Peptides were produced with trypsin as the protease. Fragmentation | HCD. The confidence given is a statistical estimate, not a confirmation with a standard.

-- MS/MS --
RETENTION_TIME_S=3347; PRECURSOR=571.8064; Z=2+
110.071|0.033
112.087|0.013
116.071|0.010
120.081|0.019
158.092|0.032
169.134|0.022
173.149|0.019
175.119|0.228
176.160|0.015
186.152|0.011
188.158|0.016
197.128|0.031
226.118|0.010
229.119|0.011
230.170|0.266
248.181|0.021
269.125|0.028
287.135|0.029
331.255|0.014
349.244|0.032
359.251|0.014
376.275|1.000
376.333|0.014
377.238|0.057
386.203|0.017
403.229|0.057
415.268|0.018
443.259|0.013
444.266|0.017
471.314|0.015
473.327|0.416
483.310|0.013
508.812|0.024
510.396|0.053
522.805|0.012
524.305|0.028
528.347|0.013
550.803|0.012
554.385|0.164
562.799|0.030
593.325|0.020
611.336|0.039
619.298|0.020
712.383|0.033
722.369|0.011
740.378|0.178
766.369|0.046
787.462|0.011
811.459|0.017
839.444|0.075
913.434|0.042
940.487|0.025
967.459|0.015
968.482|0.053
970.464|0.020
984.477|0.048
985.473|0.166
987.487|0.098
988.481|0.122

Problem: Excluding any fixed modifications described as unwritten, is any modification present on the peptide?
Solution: Modified: yes (a TMT 6/10/11-plex tag on the N-terminus).

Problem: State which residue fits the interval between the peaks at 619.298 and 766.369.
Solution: The separation is 147.071, consistent with phenylalanine (F) at residue mass 147.068.

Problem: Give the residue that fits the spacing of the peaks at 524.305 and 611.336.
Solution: Measured gap 87.031 versus residue mass 87.032: a match to serine (S).

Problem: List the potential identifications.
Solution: [TMT6plex]-FFSEVER 99%

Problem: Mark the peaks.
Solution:
175.12 y1
403.23 y3
619.30 y5
766.37 y6
377.24 b1
524.31 b2
611.34 b3
740.38 b4
839.44 b5
968.48 b6
158.09 y1-NH3
287.14 y2-NH3
386.20 y3-NH3
593.33 b3-H2O
722.37 b4-H2O
349.24 a1
712.38 a4
562.80 precursor-H2O++
112.09 Imm-R-NH3
120.08 Imm-F
230.17 tag ion

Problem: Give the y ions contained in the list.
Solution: y1, y3, y5 and y6.

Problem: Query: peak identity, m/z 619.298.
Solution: The annotation at m/z 619.298 is y5, which stands for the last 5 residues (SEVER), charge 1+.

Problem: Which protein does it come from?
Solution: Proliferation-associated protein 2G4 (PA2G4, Q9UQ80, Homo sapiens), residues 265 to 271; the same sequence is also encoded elsewhere (other genes: 1).

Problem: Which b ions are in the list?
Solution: b1, b2, b3, b4, b5 and b6.